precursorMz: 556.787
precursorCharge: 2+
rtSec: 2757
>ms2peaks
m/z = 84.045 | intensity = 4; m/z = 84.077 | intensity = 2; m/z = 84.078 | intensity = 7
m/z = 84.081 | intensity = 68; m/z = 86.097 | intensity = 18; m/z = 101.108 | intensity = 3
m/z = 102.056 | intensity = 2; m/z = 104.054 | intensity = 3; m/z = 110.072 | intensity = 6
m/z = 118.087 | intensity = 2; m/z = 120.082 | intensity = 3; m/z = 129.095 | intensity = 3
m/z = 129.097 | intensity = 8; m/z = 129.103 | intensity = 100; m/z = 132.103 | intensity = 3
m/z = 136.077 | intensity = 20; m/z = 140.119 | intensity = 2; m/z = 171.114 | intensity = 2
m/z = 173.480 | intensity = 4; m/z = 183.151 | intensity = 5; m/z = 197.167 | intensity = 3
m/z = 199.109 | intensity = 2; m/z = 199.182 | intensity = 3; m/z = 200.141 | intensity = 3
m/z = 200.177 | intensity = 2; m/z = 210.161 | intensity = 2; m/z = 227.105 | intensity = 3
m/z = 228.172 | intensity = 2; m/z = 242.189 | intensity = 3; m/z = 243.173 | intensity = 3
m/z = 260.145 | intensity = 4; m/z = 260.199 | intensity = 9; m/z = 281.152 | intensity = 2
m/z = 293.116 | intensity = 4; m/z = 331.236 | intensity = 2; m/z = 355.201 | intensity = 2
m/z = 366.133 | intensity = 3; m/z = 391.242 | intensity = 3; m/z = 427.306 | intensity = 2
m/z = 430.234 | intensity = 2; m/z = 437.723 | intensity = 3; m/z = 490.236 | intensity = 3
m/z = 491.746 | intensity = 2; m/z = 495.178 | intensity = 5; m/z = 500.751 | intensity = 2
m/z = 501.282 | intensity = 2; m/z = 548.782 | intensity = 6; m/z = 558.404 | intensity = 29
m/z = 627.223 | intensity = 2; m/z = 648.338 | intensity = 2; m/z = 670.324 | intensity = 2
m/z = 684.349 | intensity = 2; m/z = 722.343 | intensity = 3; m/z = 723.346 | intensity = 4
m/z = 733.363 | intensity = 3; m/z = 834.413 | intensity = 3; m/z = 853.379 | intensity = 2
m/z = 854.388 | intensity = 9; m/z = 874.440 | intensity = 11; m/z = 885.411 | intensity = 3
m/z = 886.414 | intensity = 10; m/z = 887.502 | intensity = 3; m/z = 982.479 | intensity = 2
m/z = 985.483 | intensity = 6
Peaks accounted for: immonium E-H2O = 84.045, immonium K-NH3 = 84.081, immonium L/I = 86.097, a1 = 101.108, immonium E = 102.056, immonium M = 104.054, y1 = 132.103, immonium Y = 136.077, a2 = 200.177, b2-H2O = 210.161, b2 = 228.172, y2-H2O = 242.189, y2-NH3 = 243.173, y2 = 260.199, y3 = 391.242, b4 = 430.234, b6 = 722.343, b7 = 853.379, y7 = 885.411
Call: KVSDYEMKL
Est. probability: 0.99
Modified residues: none; Chemical formula: C49H81N11O16S; Source protein: Proliferating cell nuclear antigen (PCNA, P12004); Protein positions: 110-118; Protein's organism: Homo sapiens

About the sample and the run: Species sampled: Homo sapiens. Conditions of this sample: run type: fraction series; strain: SK-N-MC expressing HLA-A*02:01; material: cells; health: Ewing sarcoma; treatment: interferon gamma; dose: 100 IU/mL; time: 24 h; extract: HLA class I peptides (bb7.2 immunoprecipitation); fraction: 8. The peptides were not produced by a protease digestion step. For these measurements the instrument was Orbitrap Fusion and fragmentation was done by HCD.